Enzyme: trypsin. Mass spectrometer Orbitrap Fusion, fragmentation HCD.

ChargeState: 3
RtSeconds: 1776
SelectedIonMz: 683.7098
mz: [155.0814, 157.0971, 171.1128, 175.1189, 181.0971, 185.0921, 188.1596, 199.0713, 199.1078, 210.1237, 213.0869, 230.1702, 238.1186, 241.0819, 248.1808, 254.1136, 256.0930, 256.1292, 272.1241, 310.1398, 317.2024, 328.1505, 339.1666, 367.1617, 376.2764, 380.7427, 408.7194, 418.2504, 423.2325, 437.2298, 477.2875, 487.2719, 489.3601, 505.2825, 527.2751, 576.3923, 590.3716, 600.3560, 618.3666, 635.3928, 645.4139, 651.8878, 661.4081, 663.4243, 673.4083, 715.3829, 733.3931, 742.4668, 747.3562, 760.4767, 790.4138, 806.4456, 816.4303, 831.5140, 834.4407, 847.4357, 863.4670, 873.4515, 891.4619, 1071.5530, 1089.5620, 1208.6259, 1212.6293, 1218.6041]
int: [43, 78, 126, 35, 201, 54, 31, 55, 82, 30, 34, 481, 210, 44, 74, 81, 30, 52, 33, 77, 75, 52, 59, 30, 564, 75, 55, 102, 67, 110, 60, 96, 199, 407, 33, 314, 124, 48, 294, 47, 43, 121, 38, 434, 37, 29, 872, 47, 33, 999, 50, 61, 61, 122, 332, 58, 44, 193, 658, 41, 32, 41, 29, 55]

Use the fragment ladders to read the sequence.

With m/z 683.7098 and charge 3+, the precursor has a neutral mass of 2048.108 Da.

From a start of water plus a proton (19.018), the y ions read from the C-terminal end:
y1 376.2764: +357.2586 = K(+229.16)
y2 489.3601: +113.0837 = L/I
y3 576.3923: +87.0322 = S
y4 663.4243: +87.0320 = S
y5 760.4767: +97.0524 = P
y6 831.5140: +71.0373 = A
Final y -> MH+: 1217.60 = a gap of unknown composition

Beginning at a proton (1.007), read the b ions from the N-terminus:
b1 317.2024: +316.1951 = S with the terminal +229.16
b2 418.2504: +101.0480 = T
b3 505.2825: +87.0321 = S
b4 618.3666: +113.0841 = L/I
b5 733.3931: +115.0265 = D
b6 834.4407: +101.0476 = T
b7 891.4619: +57.0212 = G
b9 1089.5620: +198.1001 = a gap that could be P + T
b10 1218.6041: +129.0421 = E

From these steps alone: (tmt)-STSLDTG[198.1001]EAPSSLK(tmt). Each L may be isoleucine.

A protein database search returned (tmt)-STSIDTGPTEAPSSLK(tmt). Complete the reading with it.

PT accounts for the 198.1001 gap (calc. 198.100).
Its calculated mass is 2048.104 Da, and the precursor gives 2048.108.

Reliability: confident
Peak assignments: 376.2764 -> y(1) | 489.3601 -> y(2) | 576.3923 -> y(3) | 663.4243 -> y(4) | 760.4767 -> y(5) | 380.7427 -> y(5)++ | 831.5140 -> y(6) | 317.2024 -> b(1) | 418.2504 -> b(2) | 505.2825 -> b(3) | 618.3666 -> b(4) | 733.3931 -> b(5) | 834.4407 -> b(6) | 891.4619 -> b(7) | 1089.5620 -> b(9) | 1218.6041 -> b(10) | 645.4139 -> y(4)-H2O | 742.4668 -> y(5)-H2O | 487.2719 -> b(3)-H2O | 600.3560 -> b(4)-H2O | 715.3829 -> b(5)-H2O | 873.4515 -> b(7)-H2O | 1071.5530 -> b(9)-H2O | 477.2875 -> a(3) | 590.3716 -> a(4) | 806.4456 -> a(6) | 863.4670 -> a(7) | 155.0814 -> internal GP | 157.0971 -> internal PS-CO | 171.1128 -> internal PT-CO | 181.0971 -> internal PT-H2O | 185.0921 -> internal PS | 199.1078 -> internal PT | 238.1186 -> internal TGP-H2O | 254.1136 -> internal PSS-H2O | 256.1292 -> internal TGP | 272.1241 -> internal PSS | 310.1398 -> internal PTE-H2O | 328.1505 -> internal PTE | 230.1702 -> whole tag